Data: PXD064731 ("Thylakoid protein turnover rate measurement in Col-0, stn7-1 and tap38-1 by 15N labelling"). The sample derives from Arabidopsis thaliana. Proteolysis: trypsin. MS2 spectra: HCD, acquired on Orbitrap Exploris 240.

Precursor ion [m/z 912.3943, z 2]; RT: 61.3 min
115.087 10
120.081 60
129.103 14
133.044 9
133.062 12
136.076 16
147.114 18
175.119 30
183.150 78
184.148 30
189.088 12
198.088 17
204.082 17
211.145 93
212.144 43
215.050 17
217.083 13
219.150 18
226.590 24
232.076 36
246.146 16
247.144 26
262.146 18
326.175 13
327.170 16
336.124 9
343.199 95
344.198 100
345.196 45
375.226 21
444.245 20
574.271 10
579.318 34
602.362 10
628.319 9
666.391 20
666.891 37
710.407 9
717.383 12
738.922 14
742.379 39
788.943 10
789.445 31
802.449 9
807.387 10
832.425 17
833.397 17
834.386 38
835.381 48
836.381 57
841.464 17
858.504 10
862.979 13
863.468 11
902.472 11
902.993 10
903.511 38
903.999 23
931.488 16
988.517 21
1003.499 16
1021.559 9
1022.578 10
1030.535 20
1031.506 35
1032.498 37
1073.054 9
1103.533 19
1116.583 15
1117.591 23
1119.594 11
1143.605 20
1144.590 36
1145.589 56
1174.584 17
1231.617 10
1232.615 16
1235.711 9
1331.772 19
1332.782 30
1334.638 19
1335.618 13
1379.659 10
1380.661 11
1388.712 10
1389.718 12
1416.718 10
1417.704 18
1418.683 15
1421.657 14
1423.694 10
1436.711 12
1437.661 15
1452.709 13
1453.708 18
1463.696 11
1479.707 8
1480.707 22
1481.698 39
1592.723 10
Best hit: AC(+57.02)GNSC(+57.02)ADFVYGFLDK
Probability correct: 90%
Other possibilities: none
PTMs: carbamidomethylation on C2 and carbamidomethylation on C6; Explained intensity: 15%; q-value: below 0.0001; Observed mass: 1822.774 Da; Order not fixed by the main ion series: A1-C2, G3-N4, S5-C6, F9-V10, G12-F13, L14-D15
Ions assigned: 120.081 [F immonium], 129.103 [y1-H2O], 133.044 [C(cam) immonium], 136.076 [Y immonium], 147.114 [y1], 204.082 [a2], 232.076 [b2], 375.226 [y3], 579.318 [y5], 742.379 [y6], 988.517 [y8], 1103.533 [y9], 1174.584 [y10], 1421.657 [y12], 1592.723 [y14]